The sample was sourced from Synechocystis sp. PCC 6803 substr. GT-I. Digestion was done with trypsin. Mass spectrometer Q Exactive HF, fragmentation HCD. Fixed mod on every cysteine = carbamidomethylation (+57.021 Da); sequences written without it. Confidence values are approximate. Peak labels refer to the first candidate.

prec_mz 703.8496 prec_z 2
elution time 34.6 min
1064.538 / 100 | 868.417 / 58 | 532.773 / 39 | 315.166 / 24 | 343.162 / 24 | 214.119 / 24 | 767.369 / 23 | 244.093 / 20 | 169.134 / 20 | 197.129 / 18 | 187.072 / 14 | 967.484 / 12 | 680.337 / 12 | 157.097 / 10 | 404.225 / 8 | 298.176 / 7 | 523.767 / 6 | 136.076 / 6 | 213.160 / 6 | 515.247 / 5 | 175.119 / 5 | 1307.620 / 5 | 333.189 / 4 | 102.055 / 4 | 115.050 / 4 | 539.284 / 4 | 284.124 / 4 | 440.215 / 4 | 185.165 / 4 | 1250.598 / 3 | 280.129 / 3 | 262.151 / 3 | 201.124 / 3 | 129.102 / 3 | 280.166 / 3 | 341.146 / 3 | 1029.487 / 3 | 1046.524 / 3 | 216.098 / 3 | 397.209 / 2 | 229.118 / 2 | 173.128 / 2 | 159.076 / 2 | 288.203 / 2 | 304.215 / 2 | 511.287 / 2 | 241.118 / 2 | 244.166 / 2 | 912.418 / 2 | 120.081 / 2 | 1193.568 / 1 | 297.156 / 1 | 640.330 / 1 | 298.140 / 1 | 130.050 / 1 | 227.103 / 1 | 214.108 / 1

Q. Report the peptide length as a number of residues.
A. A total of 14 residues.

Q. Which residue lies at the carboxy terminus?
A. Arginine, written R.

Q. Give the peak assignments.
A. 175.119 (y(1) +R), 262.151 (y(2) +S), 333.189 (y(3) +A), 404.225 (y(4) +A), 680.337 (y(6) +FE), 767.369 (y(7) +S), 868.417 (y(8) +T), 967.484 (y(9) +V), 1064.538 (y(10) +P), 532.773 (y(10)++), 1250.598 (y(12) +GE), 1307.620 (y(13) +G), 157.097 (b(2) +VG), 214.119 (b(3) +G), 343.162 (b(4) +E), 440.215 (b(5) +P), 539.284 (b(6) +V), 640.330 (b(7) +T), 1046.524 (y(10)-H2O), 523.767 (y(10)-H2O++), 129.102 (a(2)), 315.166 (a(4)), 511.287 (a(6)), 115.050 (internal GG), 159.076 (internal AS), 169.134 (internal PV-CO), 173.128 (internal VT-CO), 187.072 (internal GE), 197.129 (internal PV), 201.124 (internal VT), 227.103 (internal EP), 244.093 (internal GGE), 280.166 (internal PVT-H2O), 284.124 (internal GEP), 298.176 (internal PVT), 341.146 (internal GGEP), 102.055 (imm E), 120.081 (imm F)

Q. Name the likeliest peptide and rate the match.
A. {"VGGEPVTSFEAASR": "99%"}